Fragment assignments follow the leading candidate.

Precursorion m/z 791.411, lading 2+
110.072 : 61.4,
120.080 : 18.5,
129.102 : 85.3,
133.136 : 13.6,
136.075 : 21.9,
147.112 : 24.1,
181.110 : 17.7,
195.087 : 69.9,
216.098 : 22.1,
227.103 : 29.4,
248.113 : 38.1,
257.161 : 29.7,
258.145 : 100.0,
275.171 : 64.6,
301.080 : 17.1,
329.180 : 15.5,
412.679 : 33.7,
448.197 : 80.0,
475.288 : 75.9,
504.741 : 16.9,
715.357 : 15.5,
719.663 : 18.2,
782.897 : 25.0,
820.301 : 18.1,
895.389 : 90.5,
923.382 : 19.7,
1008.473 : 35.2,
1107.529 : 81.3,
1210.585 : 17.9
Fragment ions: 147.112 y1 +K, 275.171 y2 +Q, 475.288 y4 +TV, 195.087 b2 +HG, 412.679 b8^2, 895.389 b9 +A, 448.197 b9^2, 1008.473 b10 +L, 504.741 b10^2, 1107.529 b11 +V, 129.102 y1-H2O, 257.161 y2-H2O, 258.145 y2-NH3, 248.113 b3-H2O, 782.897 precursor-NH3^2, 329.180 TVQ internal, 110.072 Imm-H
Call: HGANNGC[Carbamidomethyl]IALVTVQK, confident
Mods: carbamidomethylation on C7 | Formula: C66H112N22O21S | Matched intensity: 80% | Backbone bonds with an ion: 7 of 14 | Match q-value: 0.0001 | Protein: Ribosomal protein RPL28 (TGGT1_229250A, S7V393) | Position in protein: 55-69 | Species: Toxoplasma gondii | Precursor neutral mass: 1580.807 Da

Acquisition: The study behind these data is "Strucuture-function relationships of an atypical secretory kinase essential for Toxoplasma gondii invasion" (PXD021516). Taxonomy: Toxoplasma gondii GT1. The protease here was trypsin. The mass spectrometer used for acquisition was Q Exactive Plus.